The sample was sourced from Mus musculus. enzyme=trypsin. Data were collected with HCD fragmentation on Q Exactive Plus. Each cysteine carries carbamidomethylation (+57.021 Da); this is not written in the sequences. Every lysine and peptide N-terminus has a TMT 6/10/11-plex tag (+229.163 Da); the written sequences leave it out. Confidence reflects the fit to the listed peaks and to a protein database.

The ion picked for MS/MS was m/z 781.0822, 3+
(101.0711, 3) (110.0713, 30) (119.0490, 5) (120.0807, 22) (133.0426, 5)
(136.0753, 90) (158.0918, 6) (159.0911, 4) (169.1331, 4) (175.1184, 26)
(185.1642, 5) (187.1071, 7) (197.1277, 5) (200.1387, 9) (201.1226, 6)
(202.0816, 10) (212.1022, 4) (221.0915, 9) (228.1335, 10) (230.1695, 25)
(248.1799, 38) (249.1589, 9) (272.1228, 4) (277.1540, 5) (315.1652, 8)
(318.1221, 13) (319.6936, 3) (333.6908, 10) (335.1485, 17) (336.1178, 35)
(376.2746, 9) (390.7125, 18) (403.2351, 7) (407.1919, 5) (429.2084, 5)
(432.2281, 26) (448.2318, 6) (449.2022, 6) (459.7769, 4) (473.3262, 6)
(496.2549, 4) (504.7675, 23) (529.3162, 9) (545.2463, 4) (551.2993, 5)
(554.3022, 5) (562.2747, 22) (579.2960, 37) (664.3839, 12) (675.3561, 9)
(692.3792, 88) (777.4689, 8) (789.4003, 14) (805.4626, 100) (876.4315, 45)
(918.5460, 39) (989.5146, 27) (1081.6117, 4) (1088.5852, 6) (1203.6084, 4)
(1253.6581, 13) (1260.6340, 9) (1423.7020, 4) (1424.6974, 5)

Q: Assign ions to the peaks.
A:
175.1184,y1+
335.1485,y2+
448.2318,y3+
562.2747,y4+
675.3561,y5+
789.4003,y6+
876.4315,y7+
989.5146,y8+
1088.5852,y9+
1203.6084,y10+
1260.6340,y11+
1423.7020,y12+
432.2281,b2+
579.2960,b3+
692.3792,b4+
805.4626,b5+
918.5460,b6+
1081.6117,b7+
1253.6581,b9+
158.0918,y1-NH3+
318.1221,y2-NH3+
545.2463,y4-NH3+
551.2993,a3+
664.3839,a4+
777.4689,a5+
200.1387,int(NI-CO)
201.1226,int(IS)
202.0816,int(SN)
221.0915,int(YG)
228.1335,int(NI)
249.1589,int(IY-CO)
272.1228,int(GDV)
277.1540,int(IY)
315.1652,int(ISN)
336.1178,int(YGD)
429.2084,int(SNIN)
449.2022,int(IYGD)
120.0807,immonium F
133.0426,immonium C(cam)
136.0753,immonium Y
230.1695,intact tag
1424.6974,y12+ isotope

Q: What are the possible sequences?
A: SDFLLIYGDVISNINICR
Assignment confidence: 99%